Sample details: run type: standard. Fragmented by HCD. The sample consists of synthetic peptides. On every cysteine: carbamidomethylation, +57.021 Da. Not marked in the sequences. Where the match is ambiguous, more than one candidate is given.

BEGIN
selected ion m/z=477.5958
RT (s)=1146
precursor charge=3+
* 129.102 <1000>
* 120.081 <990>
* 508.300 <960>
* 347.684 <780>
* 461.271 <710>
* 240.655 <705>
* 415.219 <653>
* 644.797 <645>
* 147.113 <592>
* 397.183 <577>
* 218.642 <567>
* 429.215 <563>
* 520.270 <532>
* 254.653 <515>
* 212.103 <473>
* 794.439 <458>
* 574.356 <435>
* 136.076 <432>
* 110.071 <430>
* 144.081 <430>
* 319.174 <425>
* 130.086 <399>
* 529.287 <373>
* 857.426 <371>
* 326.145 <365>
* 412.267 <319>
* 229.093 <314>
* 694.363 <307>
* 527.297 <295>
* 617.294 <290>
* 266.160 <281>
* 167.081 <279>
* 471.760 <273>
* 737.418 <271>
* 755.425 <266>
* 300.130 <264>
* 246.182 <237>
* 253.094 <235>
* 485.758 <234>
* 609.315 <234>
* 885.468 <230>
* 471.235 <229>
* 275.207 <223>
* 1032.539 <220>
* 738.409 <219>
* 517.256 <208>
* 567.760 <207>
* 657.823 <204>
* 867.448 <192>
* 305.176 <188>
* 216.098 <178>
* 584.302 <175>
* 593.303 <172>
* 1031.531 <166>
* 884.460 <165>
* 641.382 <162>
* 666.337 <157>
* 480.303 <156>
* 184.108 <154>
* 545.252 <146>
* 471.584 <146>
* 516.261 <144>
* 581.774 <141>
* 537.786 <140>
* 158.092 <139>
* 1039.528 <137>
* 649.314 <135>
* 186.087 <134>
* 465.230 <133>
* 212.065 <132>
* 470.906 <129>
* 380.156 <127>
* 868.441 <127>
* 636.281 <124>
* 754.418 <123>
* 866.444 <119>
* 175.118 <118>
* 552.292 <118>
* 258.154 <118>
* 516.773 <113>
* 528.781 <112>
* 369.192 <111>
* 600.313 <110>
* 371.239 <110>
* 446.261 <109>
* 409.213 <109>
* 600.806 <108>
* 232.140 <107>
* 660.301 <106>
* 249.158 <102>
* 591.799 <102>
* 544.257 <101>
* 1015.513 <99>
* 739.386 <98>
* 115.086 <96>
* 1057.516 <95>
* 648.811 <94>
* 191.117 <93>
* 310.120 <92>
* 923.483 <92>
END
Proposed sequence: TRIHEGYISQVK
Reliability: 0.99
Modified residues: none
Formula: C63H103N19O19
Calculated monoisotopic mass: 1429.7678 Da
Share of listed intensity explained: 39%
Residues the ladder does not order: T1-R2, S9-Q10
Marked peaks:
| m/z | ion |
|---|---|
| 110.071 | Imm-H |
| 129.102 | y1-H2O |
| 130.086 | y1-NH3 |
| 136.076 | Imm-Y |
| 147.113 | y1 |
| 246.182 | y2 |
| 254.653 | b4(2+) |
| 258.154 | b2 |
| 319.174 | b5(2+) |
| 347.684 | b6(2+) |
| 371.239 | b3 |
| 429.215 | b7(2+) |
| 461.271 | y4 |
| 480.303 | a4 |
| 485.758 | b8(2+) |
| 508.300 | b4 |
| 520.270 | b9-H2O(2+) |
| 574.356 | y5 |
| 584.302 | b10-H2O(2+) |
| 593.303 | b10(2+) |
| 694.363 | b6 |
| 737.418 | y6 |
| 794.439 | y7 |
| 857.426 | b7 |
| 923.483 | y8 |
| 1039.528 | b9-H2O |
Probable second peptide in the scan: PNNAFENLDHKK/3 at m/z 476.24, with b2 212.103, y2 275.207, b3 326.145, b4 397.183, y3 412.267, y6 754.418